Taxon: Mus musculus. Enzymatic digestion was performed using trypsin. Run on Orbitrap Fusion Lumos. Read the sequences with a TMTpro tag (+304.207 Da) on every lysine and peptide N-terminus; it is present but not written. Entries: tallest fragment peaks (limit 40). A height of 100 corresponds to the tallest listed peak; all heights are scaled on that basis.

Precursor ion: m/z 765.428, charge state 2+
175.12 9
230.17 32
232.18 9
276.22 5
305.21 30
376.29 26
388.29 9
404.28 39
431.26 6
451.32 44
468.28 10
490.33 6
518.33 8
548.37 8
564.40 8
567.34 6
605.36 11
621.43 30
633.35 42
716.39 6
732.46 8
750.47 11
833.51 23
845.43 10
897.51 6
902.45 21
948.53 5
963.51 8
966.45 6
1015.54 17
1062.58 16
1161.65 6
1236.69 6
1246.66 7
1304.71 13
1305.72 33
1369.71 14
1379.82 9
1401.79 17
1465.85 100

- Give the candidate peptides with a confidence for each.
  * VNDM(+15.99)EGIK	almost certain, 99%

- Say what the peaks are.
  cleaved tag	305.21
a1+	376.29
b1+	404.28
y1+	451.32
a2+	490.33
b2+	518.33
y2+	564.40
a3+	605.36
y3+	621.43
b3+	633.35
b4-CH4SO+	716.39
y4-H2O+	732.46
y4+	750.47
y5-CH4SO+	833.51
b5-CH4SO+	845.43
y5+	897.51
b6-CH4SO+	902.45
y6-CH4SO+	948.53
b6+	966.45
b7-CH4SO+	1015.54
y7-CH4SO+	1062.58

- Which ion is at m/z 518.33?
  m/z 518.33 is b2+: the first 2 residues (VN), charge 1+.

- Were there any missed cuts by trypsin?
  None.

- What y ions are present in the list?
  y1, y2, y3, y4 and y5.

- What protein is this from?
  Uncharacterized aarF domain-containing protein kinase 5 (Adck5, Q80V03), residues 323 to 330.